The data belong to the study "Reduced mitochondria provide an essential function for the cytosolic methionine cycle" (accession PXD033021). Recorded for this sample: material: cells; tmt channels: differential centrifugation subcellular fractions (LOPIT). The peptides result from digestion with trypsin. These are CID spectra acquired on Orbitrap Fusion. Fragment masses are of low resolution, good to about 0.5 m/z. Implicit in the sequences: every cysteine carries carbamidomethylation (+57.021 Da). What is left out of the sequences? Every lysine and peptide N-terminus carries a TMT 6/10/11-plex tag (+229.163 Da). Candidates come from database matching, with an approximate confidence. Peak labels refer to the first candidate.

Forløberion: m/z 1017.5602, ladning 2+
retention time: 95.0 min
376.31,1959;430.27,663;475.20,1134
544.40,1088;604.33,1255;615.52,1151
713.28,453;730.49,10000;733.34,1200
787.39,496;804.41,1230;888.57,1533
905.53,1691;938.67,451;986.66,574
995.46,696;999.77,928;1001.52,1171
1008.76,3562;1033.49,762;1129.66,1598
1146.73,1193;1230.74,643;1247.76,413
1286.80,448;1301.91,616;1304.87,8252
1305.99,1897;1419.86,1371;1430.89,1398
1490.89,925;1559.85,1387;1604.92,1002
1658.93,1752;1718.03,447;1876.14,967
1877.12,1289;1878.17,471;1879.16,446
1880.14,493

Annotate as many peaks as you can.
y1 +K (376.31), y3 +EV (604.33), y4 +E (733.34), y5 +A (804.41), y6 +T (905.53), y8 +LQ (1146.73), y9 +T (1247.76), y10 +G (1304.87), y11 +D (1419.86), y12 +A (1490.89), y13 +N (1604.92), y14 +I (1718.03), b2 +SI (430.27), b3 +N (544.40), b4 +A (615.52), b5 +D (730.49), b6 +G (787.39), b7 +T (888.57), b8 +L (1001.52), b9 +Q (1129.66), b11 +TA (1301.91), b12 +E (1430.89), b13 +E (1559.85), b14 +V (1658.93), y10-H2O (1286.80), prec-H2O^2+ (1008.76), y10 isotope (1305.99)

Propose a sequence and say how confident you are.
SINADGTLQTAEEVK
Confidence: very high, 99%
Also possible: none found